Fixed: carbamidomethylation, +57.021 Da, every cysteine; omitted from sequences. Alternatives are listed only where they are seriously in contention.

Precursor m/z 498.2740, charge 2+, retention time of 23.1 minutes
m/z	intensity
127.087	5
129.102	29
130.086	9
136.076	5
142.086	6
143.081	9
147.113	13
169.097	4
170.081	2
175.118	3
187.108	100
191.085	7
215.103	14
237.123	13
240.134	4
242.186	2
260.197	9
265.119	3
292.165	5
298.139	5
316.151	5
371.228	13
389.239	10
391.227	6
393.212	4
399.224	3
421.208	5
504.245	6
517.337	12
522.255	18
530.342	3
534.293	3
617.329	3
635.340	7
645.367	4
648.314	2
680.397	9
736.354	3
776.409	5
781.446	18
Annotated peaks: 147.113: y1 +K, 260.197: y2 +L, 389.239: y3 +E, 517.337: y4 +K, 680.397: y5 +Y, 781.446: y6 +T, 391.227: y6^2, 215.103: b2 +DV, 316.151: b3 +T, 736.354: b6 +YKE, 129.102: y1-H2O, 130.086: y1-NH3, 242.186: y2-H2O, 371.228: y3-H2O, 298.139: b3-H2O, 187.108: a2, 237.123: internal TY-CO, 265.119: internal TY, 292.165: internal YK, 393.212: internal TYK, 421.208: internal YKE, 522.255: internal TYKE, 534.293: internal YKEL, 136.076: imm. Y
Assignment: DVTYKELK
Confidence: 99%
Modifications: none
Matched intensity: 81%
Cleavages seen: 6 of 7
Observed mass: 994.533 Da
Stretches of unproven order: D1-V2

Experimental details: Conditions of this sample: run type: standard. Fragmentation | HCD. The peptides are synthetic standards.